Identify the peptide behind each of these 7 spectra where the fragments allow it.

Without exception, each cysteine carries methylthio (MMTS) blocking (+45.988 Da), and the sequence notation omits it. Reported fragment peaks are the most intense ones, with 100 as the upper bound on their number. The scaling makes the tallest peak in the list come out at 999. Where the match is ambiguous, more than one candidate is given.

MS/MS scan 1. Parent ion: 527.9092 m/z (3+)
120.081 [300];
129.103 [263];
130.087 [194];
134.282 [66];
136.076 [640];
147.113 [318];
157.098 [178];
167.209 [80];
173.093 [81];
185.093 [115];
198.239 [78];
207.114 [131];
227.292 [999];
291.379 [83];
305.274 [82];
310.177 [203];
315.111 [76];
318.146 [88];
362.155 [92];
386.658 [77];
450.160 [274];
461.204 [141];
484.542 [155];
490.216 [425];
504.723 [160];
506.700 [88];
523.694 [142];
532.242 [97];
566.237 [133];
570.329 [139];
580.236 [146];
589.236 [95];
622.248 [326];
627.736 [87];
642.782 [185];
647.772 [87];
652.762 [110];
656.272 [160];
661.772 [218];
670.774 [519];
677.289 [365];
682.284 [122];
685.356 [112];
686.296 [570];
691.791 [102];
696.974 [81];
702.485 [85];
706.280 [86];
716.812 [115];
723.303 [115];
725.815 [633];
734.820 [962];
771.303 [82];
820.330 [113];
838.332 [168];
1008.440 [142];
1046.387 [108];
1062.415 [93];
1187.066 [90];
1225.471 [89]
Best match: IPSFEAVDDFLYK and a calcium ion in place of two protons (+37.947 Da), position not fixed by the fragments
Assignment confidence: 0.90
Fragment annotation: {"734.82": "y12^2+", "136.08": "imm Y", "725.82": "y12-H2O^2+", "686.30": "y11^2+", "490.22": "y12^3+", "677.29": "y11-H2O^2+", "147.11": "y1", "120.08": "imm F", "129.10": "y1-H2O", "310.18": "y2", "130.09": "y1-NH3", "642.78": "y10^2+", "157.10": "int PS-CO", "838.33": "y6", "504.72": "y8^2+", "1008.44": "y8", "461.20": "int PSFE", "570.33": "y4", "185.09": "int PS", "723.30": "y5", "820.33": "y6-H2O", "532.24": "int PSFEA", "362.16": "y5^2+", "706.28": "y5-NH3"}

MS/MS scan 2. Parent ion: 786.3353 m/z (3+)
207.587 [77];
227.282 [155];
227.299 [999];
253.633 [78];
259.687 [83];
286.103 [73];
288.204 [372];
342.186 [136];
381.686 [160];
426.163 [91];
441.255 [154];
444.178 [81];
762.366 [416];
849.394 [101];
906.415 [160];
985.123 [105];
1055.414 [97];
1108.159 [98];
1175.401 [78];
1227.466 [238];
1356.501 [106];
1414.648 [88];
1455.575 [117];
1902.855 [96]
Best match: DSTSAPLMVVEN[+0.9840]GCGSPCIDLR
Assignment confidence: 0.90
Elemental formula: C94H157N25O35S5
Precursor error: -1.6 ppm
Fragment annotation: {"762.37": "y6", "288.20": "y2", "1227.47": "y11", "381.69": "y6^2+", "906.42": "y8", "441.26": "int PLMV", "342.19": "int PLM", "1455.58": "y13", "1356.50": "y12", "849.39": "y7", "1055.41": "y9", "444.18": "b5-H2O", "286.10": "b3-H2O"}

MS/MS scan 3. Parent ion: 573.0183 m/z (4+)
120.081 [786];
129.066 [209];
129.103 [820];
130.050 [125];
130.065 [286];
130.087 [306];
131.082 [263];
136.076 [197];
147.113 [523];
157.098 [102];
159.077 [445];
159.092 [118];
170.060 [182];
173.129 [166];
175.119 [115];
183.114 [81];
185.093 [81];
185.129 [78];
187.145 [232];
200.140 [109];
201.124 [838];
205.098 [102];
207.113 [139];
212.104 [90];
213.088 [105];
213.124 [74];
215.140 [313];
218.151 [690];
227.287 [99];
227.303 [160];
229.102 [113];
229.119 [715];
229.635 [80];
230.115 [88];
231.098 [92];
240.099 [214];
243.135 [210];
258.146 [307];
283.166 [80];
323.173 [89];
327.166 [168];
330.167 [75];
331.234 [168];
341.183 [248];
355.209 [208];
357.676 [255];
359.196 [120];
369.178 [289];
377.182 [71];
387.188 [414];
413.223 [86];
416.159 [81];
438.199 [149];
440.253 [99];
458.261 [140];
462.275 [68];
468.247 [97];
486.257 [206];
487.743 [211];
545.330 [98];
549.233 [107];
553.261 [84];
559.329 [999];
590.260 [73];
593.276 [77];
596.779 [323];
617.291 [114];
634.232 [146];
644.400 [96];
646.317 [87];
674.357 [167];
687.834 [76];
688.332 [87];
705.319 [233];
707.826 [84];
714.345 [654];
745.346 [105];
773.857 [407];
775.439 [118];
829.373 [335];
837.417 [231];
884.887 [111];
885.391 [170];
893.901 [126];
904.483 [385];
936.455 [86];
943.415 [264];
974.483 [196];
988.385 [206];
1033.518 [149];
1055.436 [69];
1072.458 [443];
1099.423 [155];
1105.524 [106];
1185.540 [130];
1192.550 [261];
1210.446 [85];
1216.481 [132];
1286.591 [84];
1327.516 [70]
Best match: VETGVEQGDT[-18.0106]VSMHYDPMIAK
Assignment confidence: 0.85
Elemental formula: C98H153N25O34S2
Precursor error: -0.5 ppm
Fragment annotation: {"559.33": "y5", "201.12": "a2", "129.10": "y1-H2O", "229.12": "b2", "218.15": "y2", "147.11": "y1", "159.08": "int TG", "387.19": "b4", "773.86": "y14^2+", "829.37": "y15-NH3^2+", "596.78": "y10^2+", "258.15": "int TGV", "130.09": "y1-NH3", "369.18": "y9^3+", "131.08": "int TG-CO", "1192.55": "y10", "837.42": "y7", "487.74": "y8^2+", "486.26": "b5", "136.08": "imm Y", "974.48": "y8", "331.23": "y3", "674.36": "y6", "458.26": "a5", "893.90": "y16-NH3^2+", "359.20": "a4", "229.10": "int PM", "200.14": "y2-H2O", "1105.52": "y9", "213.09": "int DP", "745.35": "y13^2+", "157.10": "int GV", "468.25": "b5-H2O", "231.10": "int ET", "646.32": "y11^2+", "688.33": "y12^2+ isotope", "413.22": "int PMIA", "553.26": "y9^2+", "185.09": "int DP-CO", "183.11": "int T[-18.0106]V", "416.16": "int HYD", "185.13": "int IA", "687.83": "y12^2+", "330.17": "b3", "462.28": "y4"}

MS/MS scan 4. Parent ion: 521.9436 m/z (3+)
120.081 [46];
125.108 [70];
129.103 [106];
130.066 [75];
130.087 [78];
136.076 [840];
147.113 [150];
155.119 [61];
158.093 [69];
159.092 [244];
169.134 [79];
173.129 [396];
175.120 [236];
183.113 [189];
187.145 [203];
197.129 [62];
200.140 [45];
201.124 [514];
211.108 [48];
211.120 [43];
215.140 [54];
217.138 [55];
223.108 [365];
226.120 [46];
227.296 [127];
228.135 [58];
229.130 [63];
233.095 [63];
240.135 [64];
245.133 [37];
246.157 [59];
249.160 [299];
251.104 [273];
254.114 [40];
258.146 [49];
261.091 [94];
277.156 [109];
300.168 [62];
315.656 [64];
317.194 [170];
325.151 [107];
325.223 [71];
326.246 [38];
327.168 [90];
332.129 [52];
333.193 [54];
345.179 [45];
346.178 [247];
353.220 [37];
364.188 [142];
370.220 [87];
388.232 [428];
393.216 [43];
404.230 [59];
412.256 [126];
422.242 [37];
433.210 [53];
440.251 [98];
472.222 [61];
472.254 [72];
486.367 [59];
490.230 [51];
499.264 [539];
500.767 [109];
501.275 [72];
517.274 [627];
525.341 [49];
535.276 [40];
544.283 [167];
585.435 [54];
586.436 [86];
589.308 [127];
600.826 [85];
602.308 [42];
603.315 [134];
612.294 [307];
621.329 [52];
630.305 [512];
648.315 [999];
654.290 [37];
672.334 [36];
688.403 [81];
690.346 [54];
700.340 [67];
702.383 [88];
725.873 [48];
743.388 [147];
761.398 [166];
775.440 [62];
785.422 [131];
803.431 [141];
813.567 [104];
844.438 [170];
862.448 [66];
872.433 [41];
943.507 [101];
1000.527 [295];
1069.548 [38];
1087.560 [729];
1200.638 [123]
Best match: LSYLSGVT[-18.0106]IMEAAAR
Assignment confidence: 0.80
Fragment annotation: {"648.32": "y6", "136.08": "imm Y", "1087.56": "y11", "517.27": "y5", "499.26": "y5-H2O", "201.12": "b2", "630.31": "y6-H2O", "388.23": "y4", "173.13": "a2", "223.11": "int SY-CO", "249.16": "int YL-CO", "1000.53": "y10", "251.10": "int SY", "346.18": "b3-H2O", "175.12": "y1", "183.11": "b2-H2O", "317.19": "y3", "844.44": "y8", "544.28": "y11^2+", "761.40": "y7", "743.39": "y7-H2O", "364.19": "b3", "803.43": "b8", "603.32": "b6-H2O", "785.42": "b8-H2O", "1200.64": "y12", "277.16": "int YL", "500.77": "y10^2+", "943.51": "y9", "261.09": "int ME", "327.17": "int SGVT[-18.0106]", "702.38": "b7-H2O", "370.22": "y4-H2O", "600.83": "y12^2+", "169.13": "int T[-18.0106]I-CO", "472.25": "y9^2+", "158.09": "y1-NH3", "240.14": "int GVT[-18.0106]", "315.66": "y6-H2O^2+", "229.13": "y2-NH3", "233.10": "int ME-CO", "775.44": "a8", "300.17": "y3-NH3", "197.13": "int T[-18.0106]I", "246.16": "y2", "217.14": "int IM-CO", "332.13": "int MEA", "621.33": "b6", "258.15": "int LSG", "725.87": "y14^2+", "535.28": "y11-H2O^2+", "1069.55": "y11-H2O", "245.13": "int IM", "353.22": "int GVT[-18.0106]I"}

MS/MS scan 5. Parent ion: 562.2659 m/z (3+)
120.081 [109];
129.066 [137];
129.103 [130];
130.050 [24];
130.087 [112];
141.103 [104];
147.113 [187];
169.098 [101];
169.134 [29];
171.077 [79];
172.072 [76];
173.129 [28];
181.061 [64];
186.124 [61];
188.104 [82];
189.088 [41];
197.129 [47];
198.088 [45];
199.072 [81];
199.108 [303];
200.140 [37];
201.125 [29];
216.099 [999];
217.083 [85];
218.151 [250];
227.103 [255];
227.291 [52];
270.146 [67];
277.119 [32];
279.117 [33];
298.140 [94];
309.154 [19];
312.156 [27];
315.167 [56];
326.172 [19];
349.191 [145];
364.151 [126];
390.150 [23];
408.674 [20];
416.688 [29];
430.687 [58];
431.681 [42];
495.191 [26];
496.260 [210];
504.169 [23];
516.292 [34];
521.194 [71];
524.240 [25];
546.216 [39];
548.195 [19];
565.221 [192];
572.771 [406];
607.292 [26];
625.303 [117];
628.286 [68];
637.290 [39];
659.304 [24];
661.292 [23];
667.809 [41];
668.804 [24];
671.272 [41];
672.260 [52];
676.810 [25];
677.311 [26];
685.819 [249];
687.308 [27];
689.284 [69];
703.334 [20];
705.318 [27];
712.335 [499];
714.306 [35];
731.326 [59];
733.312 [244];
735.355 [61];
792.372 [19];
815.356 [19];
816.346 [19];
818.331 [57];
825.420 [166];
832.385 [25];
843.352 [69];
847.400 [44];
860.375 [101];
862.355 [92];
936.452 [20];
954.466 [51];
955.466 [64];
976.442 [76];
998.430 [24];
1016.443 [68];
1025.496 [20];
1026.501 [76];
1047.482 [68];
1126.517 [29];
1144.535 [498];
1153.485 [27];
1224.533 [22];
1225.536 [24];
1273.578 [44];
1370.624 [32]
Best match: TNVPEPAELSEFMAK with a sodium ion in place of a proton (+21.982 Da) (unlocalised)
Assignment confidence: 0.90
Fragment annotation: {"216.10": "b2", "712.34": "y6", "1144.54": "y10", "572.77": "y10^2+", "199.11": "int PE-CO", "227.10": "int PE", "218.15": "y2", "685.82": "y12^2+", "496.26": "y4", "147.11": "y1", "825.42": "y7", "349.19": "y3", "129.10": "y1-H2O", "364.15": "int SEF", "625.30": "y5", "130.09": "y1-NH3", "120.08": "imm F", "141.10": "int PA-CO", "169.10": "int PA", "860.38": "b8", "298.14": "b3-NH3", "217.08": "int SE", "188.10": "a2", "199.07": "b2-NH3", "976.44": "y8", "843.35": "b8-NH3", "628.29": "y11-H2O^2+", "1047.48": "y9", "735.36": "y13^2+", "315.17": "b3", "197.13": "int VP", "198.09": "b2-H2O", "1273.58": "y11", "189.09": "int SE-CO", "637.29": "y11^2+", "546.22": "int PEPAE[+21.9819]", "200.14": "y2-H2O", "279.12": "int FM", "1370.62": "y12", "277.12": "int EF", "169.13": "int VP-CO", "1126.52": "y10-H2O", "201.13": "y2-NH3", "607.29": "y5-H2O", "495.19": "int SEFM", "677.31": "y12-NH3^2+", "524.24": "y9^2+", "832.39": "a8", "676.81": "y12-H2O^2+", "659.30": "int PEPAE[+21.9819]L", "326.17": "int VPE", "792.37": "y14^2+"}

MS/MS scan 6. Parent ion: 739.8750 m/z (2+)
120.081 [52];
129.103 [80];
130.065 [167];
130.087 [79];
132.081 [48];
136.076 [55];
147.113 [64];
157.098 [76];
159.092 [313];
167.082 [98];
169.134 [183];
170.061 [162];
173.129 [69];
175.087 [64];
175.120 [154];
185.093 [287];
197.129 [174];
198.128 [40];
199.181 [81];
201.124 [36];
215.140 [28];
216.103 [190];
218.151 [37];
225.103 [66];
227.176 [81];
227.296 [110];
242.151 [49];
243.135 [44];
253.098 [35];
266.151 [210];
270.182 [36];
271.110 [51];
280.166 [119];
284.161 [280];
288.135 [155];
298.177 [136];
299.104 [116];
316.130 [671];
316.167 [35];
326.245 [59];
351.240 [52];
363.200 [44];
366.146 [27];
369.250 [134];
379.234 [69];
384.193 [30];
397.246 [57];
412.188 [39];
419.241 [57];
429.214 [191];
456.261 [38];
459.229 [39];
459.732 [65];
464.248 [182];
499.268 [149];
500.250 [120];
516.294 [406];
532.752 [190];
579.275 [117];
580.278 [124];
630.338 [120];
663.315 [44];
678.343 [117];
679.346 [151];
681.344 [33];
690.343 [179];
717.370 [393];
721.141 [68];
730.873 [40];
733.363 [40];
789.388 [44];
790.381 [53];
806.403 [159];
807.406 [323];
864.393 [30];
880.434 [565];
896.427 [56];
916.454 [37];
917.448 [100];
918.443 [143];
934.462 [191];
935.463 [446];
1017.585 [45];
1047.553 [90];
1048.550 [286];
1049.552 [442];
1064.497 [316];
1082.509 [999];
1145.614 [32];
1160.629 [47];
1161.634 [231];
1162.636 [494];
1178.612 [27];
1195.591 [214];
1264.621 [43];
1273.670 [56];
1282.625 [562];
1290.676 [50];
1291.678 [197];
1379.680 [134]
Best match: VPSIW[+15.9949]YSNPPFR
Assignment confidence: 0.75
Fragment annotation: {"1082.51": "y8", "880.43": "y7", "1282.63": "y10", "516.29": "y4", "717.37": "y6", "1064.50": "y8-H2O", "159.09": "imm W", "185.09": "int PS", "284.16": "b3", "1195.59": "y9", "266.15": "b3-H2O", "532.75": "y8-H2O^2+", "169.13": "a2", "690.34": "y11^2+", "197.13": "b2", "175.12": "y1", "499.27": "y4-NH3", "298.18": "int PSI", "1379.68": "y11", "369.25": "a4", "630.34": "y5", "500.25": "int PSIW[+15.9949]", "280.17": "int PSI-H2O", "167.08": "int PS-H2O", "157.10": "int PS-CO", "379.23": "b4-H2O", "173.13": "int SI-CO", "397.25": "b4", "419.24": "y3", "136.08": "imm Y", "120.08": "imm F", "663.32": "int PSIW[+15.9949]Y", "1264.62": "y10-H2O", "730.87": "p-H2O^2+", "201.12": "int SI", "316.17": "int IW[+15.9949]", "681.34": "y11-H2O^2+", "366.15": "int W[+15.9949]Y"}

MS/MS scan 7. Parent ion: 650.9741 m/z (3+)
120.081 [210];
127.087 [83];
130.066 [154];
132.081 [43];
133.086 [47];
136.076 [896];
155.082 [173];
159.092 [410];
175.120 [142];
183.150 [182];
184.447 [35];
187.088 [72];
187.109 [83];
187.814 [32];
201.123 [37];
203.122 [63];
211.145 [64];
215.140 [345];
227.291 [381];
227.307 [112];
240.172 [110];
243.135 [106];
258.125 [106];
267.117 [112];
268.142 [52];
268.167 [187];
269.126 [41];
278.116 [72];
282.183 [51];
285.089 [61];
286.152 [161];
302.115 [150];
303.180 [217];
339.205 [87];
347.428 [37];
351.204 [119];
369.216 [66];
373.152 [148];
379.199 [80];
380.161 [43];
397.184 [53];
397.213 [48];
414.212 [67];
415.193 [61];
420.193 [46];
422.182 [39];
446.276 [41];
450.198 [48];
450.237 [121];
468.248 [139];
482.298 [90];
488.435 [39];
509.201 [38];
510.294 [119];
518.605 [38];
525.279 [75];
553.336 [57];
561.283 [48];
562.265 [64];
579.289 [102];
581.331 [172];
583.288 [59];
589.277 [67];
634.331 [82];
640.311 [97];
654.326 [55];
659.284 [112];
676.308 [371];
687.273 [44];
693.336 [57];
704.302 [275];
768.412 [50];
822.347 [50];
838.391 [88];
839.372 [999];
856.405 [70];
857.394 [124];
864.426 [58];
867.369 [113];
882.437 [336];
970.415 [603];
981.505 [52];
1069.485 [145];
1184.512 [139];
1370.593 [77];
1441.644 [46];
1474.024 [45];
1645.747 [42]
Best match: unknown

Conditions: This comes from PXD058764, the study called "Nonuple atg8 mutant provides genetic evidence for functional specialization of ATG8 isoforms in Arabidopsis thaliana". Sampled organism(s): Arabidopsis thaliana. Experimental condition: strain: Col-0; material: seedlings, 7-day-old; extract: streptavidin pull-down of biotinylated proteins, on-bead trypsin digest. Proteins were cut into peptides with trypsin. The instrument was Orbitrap Exploris 480, and the fragmentation method was HCD.